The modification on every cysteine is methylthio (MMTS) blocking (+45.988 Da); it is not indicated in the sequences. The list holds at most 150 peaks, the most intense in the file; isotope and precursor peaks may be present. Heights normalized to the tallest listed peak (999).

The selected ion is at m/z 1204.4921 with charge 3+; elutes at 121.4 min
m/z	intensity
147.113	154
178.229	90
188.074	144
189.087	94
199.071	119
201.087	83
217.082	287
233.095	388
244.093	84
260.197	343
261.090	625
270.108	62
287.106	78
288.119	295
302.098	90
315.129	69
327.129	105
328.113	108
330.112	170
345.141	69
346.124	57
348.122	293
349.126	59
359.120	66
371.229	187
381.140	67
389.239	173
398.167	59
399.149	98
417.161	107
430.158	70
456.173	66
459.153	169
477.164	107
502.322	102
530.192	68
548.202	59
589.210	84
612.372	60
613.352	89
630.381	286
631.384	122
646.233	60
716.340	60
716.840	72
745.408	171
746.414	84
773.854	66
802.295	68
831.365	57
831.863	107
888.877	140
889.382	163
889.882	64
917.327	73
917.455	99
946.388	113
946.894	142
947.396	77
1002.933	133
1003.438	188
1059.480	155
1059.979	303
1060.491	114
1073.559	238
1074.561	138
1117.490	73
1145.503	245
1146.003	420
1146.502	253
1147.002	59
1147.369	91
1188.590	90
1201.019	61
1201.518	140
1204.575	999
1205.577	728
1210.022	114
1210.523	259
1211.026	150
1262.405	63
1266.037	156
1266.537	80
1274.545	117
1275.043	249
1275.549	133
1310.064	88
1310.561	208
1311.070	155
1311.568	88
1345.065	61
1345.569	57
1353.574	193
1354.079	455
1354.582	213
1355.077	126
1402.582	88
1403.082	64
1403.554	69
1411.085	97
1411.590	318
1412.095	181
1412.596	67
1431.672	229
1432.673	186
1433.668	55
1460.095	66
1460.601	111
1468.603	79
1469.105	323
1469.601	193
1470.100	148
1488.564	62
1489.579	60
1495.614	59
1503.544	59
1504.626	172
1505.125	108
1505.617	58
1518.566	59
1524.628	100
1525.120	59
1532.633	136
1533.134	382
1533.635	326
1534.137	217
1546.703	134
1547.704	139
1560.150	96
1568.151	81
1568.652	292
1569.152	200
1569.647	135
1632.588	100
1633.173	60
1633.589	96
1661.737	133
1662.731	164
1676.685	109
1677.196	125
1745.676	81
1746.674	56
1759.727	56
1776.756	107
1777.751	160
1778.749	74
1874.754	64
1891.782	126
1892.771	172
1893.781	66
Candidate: MESEAGADDSAEEGDLLDDDDNEDRGDDQLELK
Confidence in the match: very high, 99%
Alternatives: -
Mods: none
Error: +1.3 ppm
Species: Mus musculus
Order taken from the database: M1-E2, G6-A7, G14-D15, N22-E23, G26-D27
Fragment assignments:
m/z 147.113: y1
m/z 189.087: int(ES-CO)
m/z 199.071: int(ES-H2O)
m/z 201.087: int(EA)
m/z 217.082: int(ES)
m/z 233.095: a2
m/z 244.093: int(NE)
m/z 260.197: y2
m/z 261.090: b2
m/z 270.108: int(SEA-H2O)
m/z 288.119: int(SEA)
m/z 302.098: int(ADD)
m/z 315.129: int(AGAD)
m/z 328.113: int(ESE-H2O)
m/z 330.112: b3-H2O
m/z 345.141: int(SEAG)
m/z 346.124: int(ESE)
m/z 348.122: b3
m/z 349.126: b3 isotope
m/z 359.120: int(DNE)
m/z 371.229: y3-H2O
m/z 389.239: y3
m/z 417.161: int(ESEA)
m/z 459.153: b4-H2O
m/z 477.164: b4
m/z 502.322: y4
m/z 530.192: b5-H2O
m/z 548.202: b5
m/z 612.372: y5-H2O
m/z 613.352: y5-NH3
m/z 630.381: y5
m/z 631.384: y5 isotope
m/z 716.340: y12++
m/z 716.840: y12++ isotope
m/z 745.408: y6
m/z 746.414: y6 isotope
m/z 773.854: y13++
m/z 831.365: y14++
m/z 831.863: y14++ isotope
m/z 888.877: y15++
m/z 889.382: y15++ isotope
m/z 889.882: y15++ 2nd isotope
m/z 917.455: y8
m/z 946.388: y16++
m/z 946.894: y16++ isotope
m/z 947.396: y16++ 2nd isotope
m/z 1002.933: y17++
m/z 1003.438: y17++ isotope
m/z 1059.480: y18++
m/z 1059.979: y18++ isotope
m/z 1073.559: y9
m/z 1074.561: y9 isotope
m/z 1145.503: y20++
m/z 1146.003: y20++ isotope
m/z 1146.502: y20++ 2nd isotope
m/z 1147.002: y20++ 3rd isotope
m/z 1188.590: y10
m/z 1201.019: y21-H2O++
m/z 1201.518: y21-NH3++
m/z 1210.022: y21++
m/z 1210.523: y21++ isotope
m/z 1211.026: y21++ 2nd isotope
m/z 1266.037: y22-NH3++
m/z 1266.537: y22-NH3++ isotope
m/z 1274.545: y22++
m/z 1275.043: y22++ isotope
m/z 1275.549: y22++ 2nd isotope
m/z 1310.064: y23++
m/z 1310.561: y23++ isotope
m/z 1311.070: y23++ 2nd isotope
m/z 1311.568: y23++ 3rd isotope
m/z 1345.065: y24-NH3++
m/z 1345.569: y24-NH3++ isotope
m/z 1353.574: y24++
m/z 1354.079: y24++ isotope
m/z 1354.582: y24++ 2nd isotope
m/z 1355.077: y24++ 3rd isotope
m/z 1402.582: y25-NH3++
m/z 1403.082: y25-NH3++ isotope
m/z 1411.085: y25++
m/z 1411.590: y25++ isotope
m/z 1412.095: y25++ 2nd isotope
m/z 1412.596: y25++ 3rd isotope
m/z 1431.672: y12
m/z 1432.673: y12 isotope
m/z 1433.668: y12 2nd isotope
m/z 1460.095: y26-NH3++
m/z 1460.601: y26-NH3++ isotope
m/z 1468.603: y26++
m/z 1495.614: y27-NH3++
m/z 1532.633: y28++
m/z 1533.134: y28++ isotope
m/z 1533.635: y28++ 2nd isotope
m/z 1534.137: y28++ 3rd isotope
m/z 1546.703: y13
m/z 1547.704: y13 isotope
m/z 1568.151: y29++
m/z 1568.652: y29++ isotope
m/z 1569.152: y29++ 2nd isotope
m/z 1569.647: y29++ 3rd isotope
m/z 1661.737: y14
m/z 1662.731: y14 isotope
m/z 1759.727: y15-NH3
m/z 1776.756: y15
m/z 1777.751: y15 isotope
m/z 1778.749: y15 2nd isotope
m/z 1874.754: y16-NH3
m/z 1891.782: y16
m/z 1892.771: y16 isotope
m/z 1893.781: y16 2nd isotope

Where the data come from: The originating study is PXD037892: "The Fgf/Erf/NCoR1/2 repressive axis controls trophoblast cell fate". Sample from Mus musculus. Sample conditions: strain: TSGFP trophoblast stem cell line; material: trophoblast stem cells; genotype: Tbl1x-3xFlag overexpression; treatment: PD0325901; dose: 3 µM; extract: anti-FLAG co-immunoprecipitation of nuclear extract, on-bead digest; method: Orbitrap Fusion Lumos. The digest was prepared with trypsin. Tandem mass spectra were obtained by HCD.